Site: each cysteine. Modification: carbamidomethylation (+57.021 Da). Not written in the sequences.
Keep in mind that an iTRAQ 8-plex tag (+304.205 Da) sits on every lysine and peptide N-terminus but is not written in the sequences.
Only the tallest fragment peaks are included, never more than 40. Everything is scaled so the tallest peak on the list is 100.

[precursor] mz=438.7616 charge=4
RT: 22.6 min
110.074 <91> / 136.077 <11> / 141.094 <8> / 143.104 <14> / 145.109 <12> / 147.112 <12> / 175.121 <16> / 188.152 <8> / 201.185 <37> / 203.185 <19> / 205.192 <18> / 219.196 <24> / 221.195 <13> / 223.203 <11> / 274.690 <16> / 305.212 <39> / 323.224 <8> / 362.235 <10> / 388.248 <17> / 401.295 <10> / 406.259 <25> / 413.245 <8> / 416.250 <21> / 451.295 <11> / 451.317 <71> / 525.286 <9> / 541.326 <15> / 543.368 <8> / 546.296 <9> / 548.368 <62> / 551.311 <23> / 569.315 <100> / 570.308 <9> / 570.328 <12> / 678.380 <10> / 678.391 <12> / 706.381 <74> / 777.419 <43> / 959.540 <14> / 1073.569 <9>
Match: TYHALSNLPK
Confidence: high, 99%
Elemental formula: C66[13C]14H130N20[15N]2O21 | Monoisotopic mass: 1751.0191 Da | Bonds covered: 8 of 9 | From protein: PCI domain-containing protein (PSMD11, A0ABI7XZ17) | Residues the ladder does not order: L5-S6
Ion assignments: 451.317 y1+ | 548.368 y2+ | 274.690 y2++ | 388.248 y4++ | 406.259 b1+ | 569.315 b2+ | 706.381 b3+ | 777.419 b4+ | 546.296 b7++ | 551.311 b2-H2O+ | 959.540 b6-H2O+ | 1073.569 b7-H2O+ | 541.326 a2+ | 678.391 a3+ | 110.074 immonium H | 136.077 immonium Y | 305.212 cleaved tag

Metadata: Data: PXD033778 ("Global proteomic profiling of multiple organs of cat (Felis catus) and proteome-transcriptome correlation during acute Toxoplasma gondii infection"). Sample species: Felis catus. The sample: time: 7 days post-infection. Proteins were subjected to digestion with trypsin. Analysis was carried out on TripleTOF 5600.